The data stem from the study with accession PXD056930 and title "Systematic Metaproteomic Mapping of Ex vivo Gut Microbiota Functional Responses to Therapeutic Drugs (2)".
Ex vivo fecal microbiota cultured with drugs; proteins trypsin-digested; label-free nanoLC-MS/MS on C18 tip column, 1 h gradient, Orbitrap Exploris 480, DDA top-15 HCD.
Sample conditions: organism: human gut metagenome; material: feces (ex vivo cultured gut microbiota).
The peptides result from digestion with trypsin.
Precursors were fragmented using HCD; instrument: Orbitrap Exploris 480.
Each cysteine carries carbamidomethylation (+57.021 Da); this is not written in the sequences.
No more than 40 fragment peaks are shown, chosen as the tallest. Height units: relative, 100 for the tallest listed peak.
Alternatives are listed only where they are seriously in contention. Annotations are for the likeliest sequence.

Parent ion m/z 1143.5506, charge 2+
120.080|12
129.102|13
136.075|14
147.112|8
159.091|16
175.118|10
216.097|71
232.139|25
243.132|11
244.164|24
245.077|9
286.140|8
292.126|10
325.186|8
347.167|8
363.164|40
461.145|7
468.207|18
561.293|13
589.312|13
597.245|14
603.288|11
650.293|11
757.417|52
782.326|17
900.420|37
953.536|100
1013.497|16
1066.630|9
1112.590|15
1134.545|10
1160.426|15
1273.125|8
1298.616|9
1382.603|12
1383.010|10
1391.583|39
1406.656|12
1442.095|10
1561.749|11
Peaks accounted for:
* 175.118 = y(1)
* 232.139 = y(2)
* 347.167 = y(3)
* 561.293 = y(5)
* 757.417 = y(7)
* 953.536 = y(9)
* 1066.630 = y(10)
* 1561.749 = y(14)
* 468.207 = b(5)
* 597.245 = b(6)
* 782.326 = b(8)
* 286.140 = internal-GLD
* 461.145 = internal-QGCD
* 136.075 = immonium Y
Top hit: [Gln->pyro-Glu]-QAGLDEQGCDYIPVPVTIDGR
Assignment confidence: probable
Mods: cyclisation to pyroglutamate on the N-terminus; Elemental formula: C98H152N26O35S; Matched intensity: 41%; Bonds covered: 11 of 20; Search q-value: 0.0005